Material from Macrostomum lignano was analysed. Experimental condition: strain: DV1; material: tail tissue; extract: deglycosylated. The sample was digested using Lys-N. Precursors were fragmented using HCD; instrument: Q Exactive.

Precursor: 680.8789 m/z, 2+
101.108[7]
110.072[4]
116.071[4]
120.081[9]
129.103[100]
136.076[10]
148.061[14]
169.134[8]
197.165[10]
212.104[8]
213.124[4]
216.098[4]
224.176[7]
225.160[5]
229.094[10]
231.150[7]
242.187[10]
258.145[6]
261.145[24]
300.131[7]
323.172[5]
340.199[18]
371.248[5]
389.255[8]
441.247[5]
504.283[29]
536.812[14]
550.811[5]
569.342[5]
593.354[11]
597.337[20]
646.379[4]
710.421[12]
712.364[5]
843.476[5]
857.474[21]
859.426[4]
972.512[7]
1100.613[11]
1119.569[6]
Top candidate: KLFDPNKTGVIE
Posterior probability: 0.99
Competing matches: none in contention
PTMs: none
Monoisotopic mass: 1359.7398 Da
Explained intensity: 48%
Bond coverage: 7 of 11
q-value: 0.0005
Protein: EF-hand domain-containing protein (A0A1I8GCD0)
Residues: 43-54
Neutral mass: 1359.743 Da
Termini: one end was not made by the enzyme
Peaks accounted for:
101.108[7] "a1+"
110.072[4] "?"
116.071[4] "?"
120.081[9] "Imm-F"
129.103[100] "?"
136.076[10] "?"
148.061[14] "y1+"
169.134[8] "?"
197.165[10] "?"
212.104[8] "?"
213.124[4] "?"
216.098[4] "?"
224.176[7] "b2-H2O+"
225.160[5] "b2-NH3+"
229.094[10] "?"
231.150[7] "?"
242.187[10] "b2+"
258.145[6] "int TGV"
261.145[24] "y2+"
300.131[7] "?"
323.172[5] "?"
340.199[18] "int PNK"
371.248[5] "b3-H2O+"
389.255[8] "b3+"
441.247[5] "int PNKT"
504.283[29] "b4+"
536.812[14] "?"
550.811[5] "b10++"
569.342[5] "?"
593.354[11] "?"
597.337[20] "int PNKTGV"
646.379[4] "y6+"
710.421[12] "?"
712.364[5] "?"
843.476[5] "b7+"
857.474[21] "y8+"
859.426[4] "?"
972.512[7] "?"
1100.613[11] "b10+"
1119.569[6] "y10+"